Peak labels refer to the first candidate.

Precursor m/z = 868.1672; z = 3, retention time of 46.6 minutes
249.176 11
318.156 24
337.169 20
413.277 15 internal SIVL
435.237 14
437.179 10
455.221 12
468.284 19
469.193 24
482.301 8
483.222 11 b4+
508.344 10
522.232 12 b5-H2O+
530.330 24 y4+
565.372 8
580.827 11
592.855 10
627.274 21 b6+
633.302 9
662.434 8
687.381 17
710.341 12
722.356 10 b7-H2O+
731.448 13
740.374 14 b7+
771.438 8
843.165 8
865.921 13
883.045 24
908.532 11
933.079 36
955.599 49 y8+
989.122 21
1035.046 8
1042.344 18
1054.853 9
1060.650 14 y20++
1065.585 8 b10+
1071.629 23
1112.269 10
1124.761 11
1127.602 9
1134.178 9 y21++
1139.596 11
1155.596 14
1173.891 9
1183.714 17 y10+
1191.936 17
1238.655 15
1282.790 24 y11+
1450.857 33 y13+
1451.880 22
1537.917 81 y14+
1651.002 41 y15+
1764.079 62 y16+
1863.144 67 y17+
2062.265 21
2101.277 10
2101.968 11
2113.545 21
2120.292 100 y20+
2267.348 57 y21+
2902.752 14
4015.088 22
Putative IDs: {"ATYFGSIVLLSPAVIDSPLKLELR": "99%"}
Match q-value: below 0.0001; From protein: Phospholipid transfer protein (PLTP, P55058); Order not fixed by the main ion series: A1-Y3, G5-S6, P12-A13, I15-D16, S17-K20, L21-R24

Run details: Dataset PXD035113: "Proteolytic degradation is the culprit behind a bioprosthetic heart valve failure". Species sampled: Homo sapiens. Proteins were proteolysed with trypsin. Acquired on maXis.